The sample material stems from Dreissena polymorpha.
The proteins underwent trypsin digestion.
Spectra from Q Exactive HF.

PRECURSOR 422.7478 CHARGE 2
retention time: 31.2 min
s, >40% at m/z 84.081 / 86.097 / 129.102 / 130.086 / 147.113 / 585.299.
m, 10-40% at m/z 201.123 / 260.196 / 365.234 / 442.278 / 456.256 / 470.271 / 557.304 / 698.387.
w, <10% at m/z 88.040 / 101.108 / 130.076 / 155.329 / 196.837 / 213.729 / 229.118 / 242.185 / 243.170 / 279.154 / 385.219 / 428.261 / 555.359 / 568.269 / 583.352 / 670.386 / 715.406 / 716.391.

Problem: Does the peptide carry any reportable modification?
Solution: No.

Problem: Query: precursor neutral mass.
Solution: Computed: 843.481 Da. Method: (m/z − 1.00728) × 2.

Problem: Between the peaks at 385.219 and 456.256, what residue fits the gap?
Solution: A gap of 71.037 fits alanine (A), residue mass 71.037.

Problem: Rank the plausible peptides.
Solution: DLRAELK
Match probability: 0.90

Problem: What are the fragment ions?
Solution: K-NH3 immonium at 84.081, L/I immonium at 86.097, a1 at 88.040, K immonium at 101.108, y1-H2O at 129.102, y1-NH3 at 130.086, y1 at 147.113, a2 at 201.123, b2 at 229.118, y2-H2O at 242.185, y2-NH3 at 243.170, y2 at 260.196, y6^2+ at 365.234, b3 at 385.219, a4 at 428.261, b4 at 456.256, internal-LRAE at 470.271, a5 at 557.304, b5-NH3 at 568.269, b5 at 585.299, a6 at 670.386, b6 at 698.387

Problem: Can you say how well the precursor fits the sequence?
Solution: Against the calculated m/z of 422.7480, the error is -0.4 ppm.